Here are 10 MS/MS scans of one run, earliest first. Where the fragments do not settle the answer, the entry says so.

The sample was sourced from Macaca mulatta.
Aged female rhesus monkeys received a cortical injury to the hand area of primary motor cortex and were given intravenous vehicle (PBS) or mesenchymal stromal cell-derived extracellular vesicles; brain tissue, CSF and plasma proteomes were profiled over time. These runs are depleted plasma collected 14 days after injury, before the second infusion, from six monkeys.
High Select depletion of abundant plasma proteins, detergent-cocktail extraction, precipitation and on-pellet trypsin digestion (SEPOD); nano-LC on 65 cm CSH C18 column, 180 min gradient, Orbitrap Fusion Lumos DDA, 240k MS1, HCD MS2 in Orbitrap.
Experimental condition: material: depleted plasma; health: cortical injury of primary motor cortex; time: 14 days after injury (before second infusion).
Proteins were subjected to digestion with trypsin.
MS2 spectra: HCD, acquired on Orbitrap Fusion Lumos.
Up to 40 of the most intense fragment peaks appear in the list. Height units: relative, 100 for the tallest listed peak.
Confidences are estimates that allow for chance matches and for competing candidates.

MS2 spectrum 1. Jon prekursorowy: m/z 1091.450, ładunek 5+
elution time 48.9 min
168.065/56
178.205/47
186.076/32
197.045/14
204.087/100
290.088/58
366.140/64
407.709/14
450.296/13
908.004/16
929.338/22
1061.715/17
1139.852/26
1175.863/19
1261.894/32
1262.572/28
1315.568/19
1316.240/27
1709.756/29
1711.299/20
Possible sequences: not identified

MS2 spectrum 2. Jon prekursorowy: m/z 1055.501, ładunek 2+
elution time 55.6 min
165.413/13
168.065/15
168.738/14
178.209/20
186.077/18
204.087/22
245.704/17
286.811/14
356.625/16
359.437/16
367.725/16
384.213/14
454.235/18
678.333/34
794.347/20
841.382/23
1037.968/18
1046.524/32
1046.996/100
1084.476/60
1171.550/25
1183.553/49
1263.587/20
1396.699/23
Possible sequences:
1. QVKDNENVVNEYSSDLEK (0.60)
What each peak is: prec-NH3 2+ at 1046.996, y9 at 1084.476, y10 at 1183.553, y6 at 678.333, y7 at 841.382, b4-NH3 at 454.235

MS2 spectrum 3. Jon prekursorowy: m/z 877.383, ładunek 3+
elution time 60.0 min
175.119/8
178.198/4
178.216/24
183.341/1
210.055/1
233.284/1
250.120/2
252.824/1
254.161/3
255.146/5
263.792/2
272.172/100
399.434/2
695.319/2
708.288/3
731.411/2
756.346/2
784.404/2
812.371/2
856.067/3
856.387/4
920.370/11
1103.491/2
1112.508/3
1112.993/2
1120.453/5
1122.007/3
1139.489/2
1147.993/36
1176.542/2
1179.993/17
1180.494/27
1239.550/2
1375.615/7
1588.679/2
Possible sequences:
1. NYC(cam)RNPDAEIRPWC(cam)YTM(ox)DPR (0.90)
Mods: carbamidomethylation on C3, carbamidomethylation on C14 and oxidation on M17 | Elemental formula: C111H164N34O35S3 | Backbone bonds with an ion: 6 of 19
What each peak is: y2 at 272.172, b18 2+ iso1 at 1180.494, b18 2+ at 1179.993, b7 at 920.370, y1 at 175.119, y2-NH3 at 255.146, b9 at 1120.453, b5 at 708.288, y2-H2O at 254.161, b11 2+ at 695.319, a2 at 250.120

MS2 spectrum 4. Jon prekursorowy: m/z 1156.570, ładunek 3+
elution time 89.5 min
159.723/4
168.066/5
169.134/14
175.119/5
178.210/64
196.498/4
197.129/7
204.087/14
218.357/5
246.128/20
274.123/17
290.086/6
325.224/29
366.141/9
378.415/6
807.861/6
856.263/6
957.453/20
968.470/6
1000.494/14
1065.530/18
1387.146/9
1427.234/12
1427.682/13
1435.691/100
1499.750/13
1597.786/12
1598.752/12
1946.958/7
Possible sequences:
1. C(cam)LPVKPPENGKIMSGAMEPDREYYFGQVVR (0.60)
What each peak is: y25 2+ at 1435.691, internal-PVK at 325.224, a2 at 246.128, y28 3+ at 1065.530, b2 at 274.123, y26 2+ at 1499.750, b28 2+ at 1597.786, y24 2+ at 1387.146, y1 at 175.119

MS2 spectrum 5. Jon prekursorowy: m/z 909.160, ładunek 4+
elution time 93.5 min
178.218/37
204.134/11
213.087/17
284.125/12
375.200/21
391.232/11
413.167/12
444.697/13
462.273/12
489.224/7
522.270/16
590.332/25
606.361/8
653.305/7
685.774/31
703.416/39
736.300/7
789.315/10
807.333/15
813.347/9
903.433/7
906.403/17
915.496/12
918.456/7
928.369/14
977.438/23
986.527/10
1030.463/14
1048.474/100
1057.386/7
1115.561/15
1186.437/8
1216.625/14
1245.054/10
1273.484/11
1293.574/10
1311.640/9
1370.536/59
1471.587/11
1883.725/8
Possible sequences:
1. KC(cam)SGTEGSVAAPPPVAQLPDAETPSEEDC(cam)MFGNGK (0.90)
Mods: carbamidomethylation on C2 and carbamidomethylation on C29 | Elemental formula: C151H237N41O57S3 | Backbone bonds with an ion: 15 of 34 | Species: Macaca mulatta
What each peak is: b11 at 1048.474, y12 at 1370.536, y12 2+ at 685.774, internal-PPPVAQ at 590.332, b10 at 977.438, y4 at 375.200, internal-PD at 213.087, b9 at 906.403, y5 at 522.270, b8 at 807.333, b11-H2O at 1030.463, y8 at 928.369, b9-H2O 2+ at 444.697, internal-PDAE at 413.167, internal-PPPVA at 462.273, internal-PDA at 284.125, internal-PPPV at 391.232, y13 at 1471.587, y11 at 1273.484, y2 at 204.134, b8-H2O at 789.315, y23 2+ at 1245.054, y24 2+ at 1293.574, y7 at 813.347, y17 at 1883.725, internal-PPVAQL at 606.361, b10 2+ at 489.224, y13 2+ at 736.300, y6 at 653.305

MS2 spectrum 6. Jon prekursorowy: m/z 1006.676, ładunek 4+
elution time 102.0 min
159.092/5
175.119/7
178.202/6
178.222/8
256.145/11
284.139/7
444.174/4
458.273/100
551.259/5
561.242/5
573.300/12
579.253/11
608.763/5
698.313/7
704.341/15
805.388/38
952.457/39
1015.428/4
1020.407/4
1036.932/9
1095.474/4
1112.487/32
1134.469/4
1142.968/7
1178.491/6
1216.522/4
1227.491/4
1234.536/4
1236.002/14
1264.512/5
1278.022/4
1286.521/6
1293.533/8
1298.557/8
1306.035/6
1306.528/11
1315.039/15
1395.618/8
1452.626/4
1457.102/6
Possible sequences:
1. TPENHPNDDLTMNYC(cam)RNPDADTGPWC(cam)FTMDPSVR (0.99)
Mods: carbamidomethylation on C15 and carbamidomethylation on C26 | Elemental formula: C168H247N49O59S4 | Backbone bonds with an ion: 17 of 33 | Species: Macaca mulatta
What each peak is: y4 at 458.273, y8 at 952.457, y7 at 805.388, y9 at 1112.487, y6 at 704.341, b23 2+ at 1315.039, b21 2+ at 1236.002, y5 at 573.300, b23-NH3 2+ at 1306.528, internal-PW-CO at 256.145, b5 at 579.253, b17 2+ at 1036.932, y10 at 1298.557, y11 at 1395.618, y11 2+ at 698.313, y1 at 175.119, b19 2+ at 1142.968, internal-PW at 284.139, b22 2+ at 1286.521, b23-H2O 2+ at 1306.035, b20 2+ at 1178.491, a5 at 551.259, b5-H2O at 561.242, Imm-W at 159.092, b11-H2O 2+ at 608.763, b9 at 1020.407, b11-H2O at 1216.522, b22-NH3 2+ at 1278.022, b21-NH3 2+ at 1227.491, b11 at 1234.536

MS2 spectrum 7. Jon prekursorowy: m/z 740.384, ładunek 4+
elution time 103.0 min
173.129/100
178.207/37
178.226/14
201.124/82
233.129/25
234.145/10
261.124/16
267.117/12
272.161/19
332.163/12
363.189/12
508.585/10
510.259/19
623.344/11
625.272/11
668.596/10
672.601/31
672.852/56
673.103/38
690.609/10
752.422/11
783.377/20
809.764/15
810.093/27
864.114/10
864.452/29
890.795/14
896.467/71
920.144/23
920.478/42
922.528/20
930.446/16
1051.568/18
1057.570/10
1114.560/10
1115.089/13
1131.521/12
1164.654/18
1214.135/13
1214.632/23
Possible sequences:
1. SLAPYAQDAQEKLNHQLEGLAFQMKK (0.90)
Mods: none | Elemental formula: C131H208N36O40S | Backbone bonds with an ion: 8 of 25
What each peak is: a2 at 173.129, b2 at 201.124, y23 3+ at 896.467, y23 4+ iso1 at 672.852, y24 3+ iso1 at 920.478, y23 4+ iso2 at 673.103, y23 4+ at 672.601, y22 3+ iso1 at 864.452, y21 3+ iso1 at 810.093, internal-PY-CO at 233.129, y24 3+ at 920.144, y21 2+ iso1 at 1214.632, y8 at 922.528, b3 at 272.161, y9 at 1051.568, y10 at 1164.654, internal-PY at 261.124, y21 3+ at 809.764, y21 2+ at 1214.135, internal-APY at 332.163, y6 at 752.422, y22 3+ at 864.114
Further peaks fit a co-eluting peptide: M(ox)FGSSVTDC(cam)SSNFC(cam)LFESK, 3+, precursor 740.31. Ions: y2 at 234.145, y3 at 363.189, y4 at 510.259, y5 at 623.344, b6 at 625.272, y6 at 783.377, y7 at 930.446, y9 at 1131.521

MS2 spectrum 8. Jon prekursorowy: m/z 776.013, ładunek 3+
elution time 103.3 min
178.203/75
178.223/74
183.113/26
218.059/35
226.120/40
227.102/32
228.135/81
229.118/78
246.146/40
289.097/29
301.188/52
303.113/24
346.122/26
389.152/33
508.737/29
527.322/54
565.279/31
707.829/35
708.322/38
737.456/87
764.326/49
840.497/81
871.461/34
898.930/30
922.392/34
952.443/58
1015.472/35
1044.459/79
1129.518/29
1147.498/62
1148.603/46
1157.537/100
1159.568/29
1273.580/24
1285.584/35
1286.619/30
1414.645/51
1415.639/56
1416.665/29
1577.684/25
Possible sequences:
1. AAC(cam)TQLHDFLQEYGTQGC(cam)QV (0.90)
Mods: carbamidomethylation on C3 and carbamidomethylation on C18 | Elemental formula: C98H148N28O34S2 | Backbone bonds with an ion: 7 of 19 | Species: Macaca mulatta
What each peak is: b10 at 1157.537, y2-H2O at 228.135, b9 at 1044.459, y2-NH3 at 229.118, b12 iso1 at 1415.639, b12 at 1414.645, y2 at 246.146, b12 2+ at 707.829, b11 at 1285.584, y3-NH3 at 389.152, b13 at 1577.684, b3 at 303.113

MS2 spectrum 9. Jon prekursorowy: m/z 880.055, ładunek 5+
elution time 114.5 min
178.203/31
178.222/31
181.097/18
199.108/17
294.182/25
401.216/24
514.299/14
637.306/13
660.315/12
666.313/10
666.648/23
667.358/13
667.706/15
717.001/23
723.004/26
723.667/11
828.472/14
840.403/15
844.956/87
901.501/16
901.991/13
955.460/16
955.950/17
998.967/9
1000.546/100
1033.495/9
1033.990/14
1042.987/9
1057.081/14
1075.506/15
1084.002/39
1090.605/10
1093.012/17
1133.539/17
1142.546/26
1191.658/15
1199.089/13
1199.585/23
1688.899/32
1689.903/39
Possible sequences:
1. NM(ox)ATRPYSIHAHGVQTESSTVIPTLPGETLTYVWKIPER (0.90)
Mods: oxidation on M2 | Elemental formula: C196H307N53O60S | Backbone bonds with an ion: 13 of 38
What each peak is: y17 2+ at 1000.546, y14 2+ at 844.956, b20-H2O 2+ at 1084.002, y14 iso1 at 1689.903, y14 at 1688.899, b21 2+ at 1142.546, y3 at 401.216, b18 3+ iso1 at 666.648, b22 2+ iso1 at 1199.585, internal-PT-H2O at 181.097, b20 2+ at 1093.012, b21-H2O 2+ at 1133.539, internal-PT at 199.108, y15 2+ at 901.501, b17 2+ at 955.460, y9 at 1191.658, b15 2+ at 840.403, y18 2+ at 1057.081, b19-NH3 2+ at 1033.990, y4 at 514.299, y6 at 828.472, b22 2+ at 1199.089, y17 3+ at 667.358, b17 3+ at 637.306, b18 3+ at 666.313, y8 at 1090.605, b18 2+ at 998.967, b9-NH3 at 1033.495

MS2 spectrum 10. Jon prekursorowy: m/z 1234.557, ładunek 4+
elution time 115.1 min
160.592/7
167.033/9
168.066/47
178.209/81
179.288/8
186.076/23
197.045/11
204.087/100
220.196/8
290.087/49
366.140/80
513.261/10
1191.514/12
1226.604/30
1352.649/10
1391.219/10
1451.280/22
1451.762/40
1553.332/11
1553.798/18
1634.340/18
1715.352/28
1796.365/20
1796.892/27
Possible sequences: no peptide assigned